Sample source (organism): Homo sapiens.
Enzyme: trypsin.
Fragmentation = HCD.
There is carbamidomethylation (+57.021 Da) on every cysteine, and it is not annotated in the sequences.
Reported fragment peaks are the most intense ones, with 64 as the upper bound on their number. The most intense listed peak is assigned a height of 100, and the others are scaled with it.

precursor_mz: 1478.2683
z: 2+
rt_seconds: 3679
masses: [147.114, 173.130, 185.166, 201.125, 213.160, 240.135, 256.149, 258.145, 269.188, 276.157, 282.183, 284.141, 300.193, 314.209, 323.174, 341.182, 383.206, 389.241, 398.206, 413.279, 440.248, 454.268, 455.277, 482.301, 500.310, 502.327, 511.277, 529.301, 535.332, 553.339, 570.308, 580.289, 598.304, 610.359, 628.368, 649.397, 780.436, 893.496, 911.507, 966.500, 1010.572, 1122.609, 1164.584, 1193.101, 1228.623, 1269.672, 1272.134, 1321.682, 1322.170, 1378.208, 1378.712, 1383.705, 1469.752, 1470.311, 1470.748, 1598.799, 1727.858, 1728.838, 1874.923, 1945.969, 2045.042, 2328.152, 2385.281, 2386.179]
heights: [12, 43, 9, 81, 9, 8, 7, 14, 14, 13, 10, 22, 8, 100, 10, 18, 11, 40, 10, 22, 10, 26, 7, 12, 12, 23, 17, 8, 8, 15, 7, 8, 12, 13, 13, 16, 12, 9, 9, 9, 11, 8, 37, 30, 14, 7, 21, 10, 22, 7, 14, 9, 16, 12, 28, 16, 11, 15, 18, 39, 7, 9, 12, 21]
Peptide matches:
1. SIIVSAGPWVAFEQSNFRGEMFILEK [near certain, 99%]
PTMs: none
Calculated mass: 2954.5001 Da
Precursor mass error: +7.4 ppm
Taxon: Homo sapiens
Ion assignments:
| m/z | ion |
|---|---|
| 147.114 | y1 |
| 276.157 | y2 |
| 389.241 | y3 |
| 502.327 | y4 |
| 649.397 | y5 |
| 780.436 | y6 |
| 966.500 | y8 |
| 1122.609 | y9 |
| 1269.672 | y10 |
| 1383.705 | y11 |
| 1470.748 | y12 |
| 1598.799 | y13 |
| 1727.858 | y14 |
| 1874.923 | y15 |
| 1945.969 | y16 |
| 2045.042 | y17 |
| 2328.152 | y19 |
| 1164.584 | y19++ |
| 1193.101 | y20++ |
| 1228.623 | y21++ |
| 1272.134 | y22++ |
| 1321.682 | y23++ |
| 1378.208 | y24++ |
| 201.125 | b2 |
| 314.209 | b3 |
| 413.279 | b4 |
| 500.310 | b5 |
| 628.368 | b7 |
| 911.507 | b9 |
| 1010.572 | b10 |
| 258.145 | y2-H2O |
| 482.301 | b5-H2O |
| 553.339 | b6-H2O |
| 610.359 | b7-H2O |
| 893.496 | b9-H2O |
| 173.130 | a2 |
| 1469.752 | p-NH3++ |
| 185.166 | int. IV-CO |
| 213.160 | int. IV |
| 282.183 | int. IVS-H2O |
| 284.141 | int. PW |
| 300.193 | int. IVS |
| 1378.712 | y24++ 13C |